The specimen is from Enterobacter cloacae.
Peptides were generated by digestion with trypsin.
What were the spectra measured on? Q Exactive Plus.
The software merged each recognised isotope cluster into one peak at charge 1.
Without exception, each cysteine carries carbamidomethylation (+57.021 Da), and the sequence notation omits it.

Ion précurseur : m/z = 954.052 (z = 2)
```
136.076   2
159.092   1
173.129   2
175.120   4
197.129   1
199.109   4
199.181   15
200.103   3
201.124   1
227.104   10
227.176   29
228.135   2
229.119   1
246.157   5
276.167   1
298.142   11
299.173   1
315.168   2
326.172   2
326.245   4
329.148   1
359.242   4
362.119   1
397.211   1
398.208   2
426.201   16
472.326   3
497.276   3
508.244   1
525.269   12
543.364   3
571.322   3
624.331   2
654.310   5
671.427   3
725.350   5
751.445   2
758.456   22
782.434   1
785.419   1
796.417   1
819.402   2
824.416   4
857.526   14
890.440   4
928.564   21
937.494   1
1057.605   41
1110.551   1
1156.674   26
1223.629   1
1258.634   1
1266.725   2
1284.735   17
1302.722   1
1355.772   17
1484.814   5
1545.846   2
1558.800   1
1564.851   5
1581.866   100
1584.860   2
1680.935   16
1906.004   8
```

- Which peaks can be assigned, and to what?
  175.120: y1 +R; 246.157: y2 +A; 359.242: y3 +I; 472.326: y4 +L; 543.364: y5 +A; 671.427: y6 +Q; 758.456: y7 +S; 857.526: y8 +V; 928.564: y9 +A; 1057.605: y10 +E; 1156.674: y11 +V; 1284.735: y12 +Q; 1355.772: y13 +A; 1484.814: y14 +E; 1581.866: y15 +P; 1680.935: y16 +V; 227.176: b2 +II; 326.245: b3 +V; 751.445: b7; 1266.725: y12-H2O; 1564.851: y15-NH3; 782.434: y15-H2O^2; 199.181: a2; 197.129: internal VP; 199.109: internal PE-CO; 200.103: internal AQ; 201.124: internal VE-CO; 227.104: internal PE; 228.135: internal QV; 229.119: internal VE; 298.142: internal PEA; 299.173: internal AQV; 315.168: internal VSQ; 326.172: internal VPE; 329.148: internal EAQ; 397.211: internal VPEA; 426.201: internal PEAQ; 525.269: internal PEAQV; 654.310: internal PEAQVE

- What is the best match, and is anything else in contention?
  #1 IIVPEAQVEAVSQALIAR	98%

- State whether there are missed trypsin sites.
  No.

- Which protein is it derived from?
  Phenylacetic acid degradation bifunctional protein PaaZ (paaZ, A0A7H8UH34), residues 301 to 318.

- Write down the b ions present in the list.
  b2, b3 and b7.

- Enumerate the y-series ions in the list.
  y1, y2, y3, y4, y5, y6, y7, y8, y9, y10, y11, y12, y13, y14, y15 and y16.